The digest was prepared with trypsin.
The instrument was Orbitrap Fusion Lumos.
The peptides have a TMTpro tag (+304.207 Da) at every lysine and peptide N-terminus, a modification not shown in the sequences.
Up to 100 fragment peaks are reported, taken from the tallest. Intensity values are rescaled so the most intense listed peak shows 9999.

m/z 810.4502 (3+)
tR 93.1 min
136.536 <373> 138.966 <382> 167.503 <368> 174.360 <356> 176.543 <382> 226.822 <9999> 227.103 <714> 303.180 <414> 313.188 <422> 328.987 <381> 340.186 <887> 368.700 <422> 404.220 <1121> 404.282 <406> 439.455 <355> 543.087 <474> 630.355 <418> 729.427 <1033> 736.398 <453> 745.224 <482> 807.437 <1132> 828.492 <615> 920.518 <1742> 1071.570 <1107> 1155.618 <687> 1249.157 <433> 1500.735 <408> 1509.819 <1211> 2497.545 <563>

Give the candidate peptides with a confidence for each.
VM(+15.99)GQALPELVDQVVEVVQR
Est. probability: 99%
Runners-up: none in contention

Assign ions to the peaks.
303.18 y2; 630.36 y5; 729.43 y6; 828.49 y7; 1071.57 y9; 1509.82 y13; 404.28 b1; 736.40 b4; 807.44 b5; 920.52 b6; 313.19 int(QAL); 340.19 int(LPE)

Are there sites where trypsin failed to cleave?
None were missed.

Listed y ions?
y2, y5, y6, y7, y9 and y13.

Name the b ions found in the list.
b1, b4, b5 and b6.

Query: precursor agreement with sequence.
Using the theoretical m/z of 810.4513, one obtains an error of -1.3 ppm.